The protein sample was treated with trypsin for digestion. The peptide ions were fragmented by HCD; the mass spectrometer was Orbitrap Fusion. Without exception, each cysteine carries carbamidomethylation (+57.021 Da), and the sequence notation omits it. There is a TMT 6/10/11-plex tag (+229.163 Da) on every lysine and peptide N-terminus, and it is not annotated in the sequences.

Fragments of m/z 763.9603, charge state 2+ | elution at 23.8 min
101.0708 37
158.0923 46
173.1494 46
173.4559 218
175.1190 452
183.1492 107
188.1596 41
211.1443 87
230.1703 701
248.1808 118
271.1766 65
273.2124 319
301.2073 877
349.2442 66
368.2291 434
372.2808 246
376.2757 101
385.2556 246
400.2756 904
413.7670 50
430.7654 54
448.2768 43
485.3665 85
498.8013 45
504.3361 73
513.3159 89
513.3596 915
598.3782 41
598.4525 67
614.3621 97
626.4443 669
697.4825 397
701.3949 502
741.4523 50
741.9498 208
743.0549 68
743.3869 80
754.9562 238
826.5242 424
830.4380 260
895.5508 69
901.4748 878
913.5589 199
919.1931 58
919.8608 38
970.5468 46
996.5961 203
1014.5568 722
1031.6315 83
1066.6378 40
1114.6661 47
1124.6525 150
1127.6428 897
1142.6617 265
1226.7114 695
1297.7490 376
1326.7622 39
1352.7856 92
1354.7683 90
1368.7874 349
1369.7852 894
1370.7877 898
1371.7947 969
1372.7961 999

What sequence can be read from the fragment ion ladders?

Neutral precursor mass: 1525.906 Da, from m/z 763.9603 at charge 2+.

The y series is read from the C-terminus and starts from water plus a proton (19.018):
y1 175.1190: +156.1012 = R
y3 385.2556: +210.1366 = perhaps L/I + P (order unknown)
y4 513.3159: +128.0603 = Q
y5 614.3621: +101.0462 = T
y6 701.3949: +87.0328 = S
y7 830.4380: +129.0431 = E
y8 901.4748: +71.0368 = A
y9 1014.5568: +113.0820 = L/I
y10 1127.6428: +113.0860 = L/I
y11 1226.7114: +99.0686 = V
Last y ion to whole peptide (MH+): 300.20 = A with the terminal +229.16

b series, read from the N-terminus, starting from a proton (1.007):
b1 301.2073: +300.2000 = A with the terminal +229.16
b2 400.2756: +99.0683 = V
b3 513.3596: +113.0840 = L/I
b4 626.4443: +113.0847 = L/I
b5 697.4825: +71.0382 = A
b6 826.5242: +129.0417 = E
b7 913.5589: +87.0347 = S
b9 1142.6617: +229.1028 = perhaps Q + T (order unknown)
Delta (MH+ - H2O - last b): 366.24 = a stretch of undetermined residues

Putting the steps together: AVLLAESTQ[210.1366 Da]R. This is not a full sequence. L = Leu or Ile.

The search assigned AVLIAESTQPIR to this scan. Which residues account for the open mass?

The gap of 210.1366 is PI, calculated 210.137.
Calculated mass 1525.903 Da; observed 1525.906 Da.

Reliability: 99%
Annotated peaks:
- y1, 175.12
- y3, 385.26
- y4, 513.32
- y5, 614.36
- y6, 701.39
- y7, 830.44
- y8, 901.47
- y9, 1014.56
- y10, 1127.64
- y11, 1226.71
- b1, 301.21
- b2, 400.28
- b3, 513.36
- b4, 626.44
- b5, 697.48
- b6, 826.52
- b7, 913.56
- b9, 1142.66
- y1-17, 158.09
- y2-17, 271.18
- y3-17, 368.23
- b7-18, 895.55
- b8-18, 996.60
- b9-18, 1124.65
- a1, 273.21
- a2, 372.28
- a3, 485.37
- a4, 598.45
- a9, 1114.67
- prec-18^2+, 754.96
- internal-PI-28, 183.15
- internal-PI, 211.14
- imm(Q), 101.07
- intact tag, 230.17